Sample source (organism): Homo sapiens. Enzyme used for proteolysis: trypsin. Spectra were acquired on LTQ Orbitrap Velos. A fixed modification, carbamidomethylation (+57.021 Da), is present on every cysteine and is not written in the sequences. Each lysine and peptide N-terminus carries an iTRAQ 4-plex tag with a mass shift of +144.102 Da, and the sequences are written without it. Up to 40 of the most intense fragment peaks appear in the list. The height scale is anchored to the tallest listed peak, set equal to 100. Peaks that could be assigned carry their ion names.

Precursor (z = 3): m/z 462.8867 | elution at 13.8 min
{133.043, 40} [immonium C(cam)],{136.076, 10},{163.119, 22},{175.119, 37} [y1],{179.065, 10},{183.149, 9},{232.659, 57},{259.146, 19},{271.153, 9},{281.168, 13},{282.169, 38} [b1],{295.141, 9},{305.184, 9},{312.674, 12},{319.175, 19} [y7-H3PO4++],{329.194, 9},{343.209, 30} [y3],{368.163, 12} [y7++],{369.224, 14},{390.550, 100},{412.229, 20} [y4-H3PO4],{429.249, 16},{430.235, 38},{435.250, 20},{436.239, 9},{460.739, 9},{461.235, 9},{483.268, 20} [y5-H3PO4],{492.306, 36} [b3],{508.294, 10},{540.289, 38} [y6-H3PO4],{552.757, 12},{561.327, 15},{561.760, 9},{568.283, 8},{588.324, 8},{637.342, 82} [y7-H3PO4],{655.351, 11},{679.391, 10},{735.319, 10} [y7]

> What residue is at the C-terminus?
Arginine, written R.

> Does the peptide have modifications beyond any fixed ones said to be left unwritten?
Yes. Modification entry: phosphorylation on S8.

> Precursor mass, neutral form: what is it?
1385.638 Da; that is (m/z − 1.00728) times 3.

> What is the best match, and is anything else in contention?
HPLCPGAS(ph)PAR, confident, 99%

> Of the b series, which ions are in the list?
b1 and b3.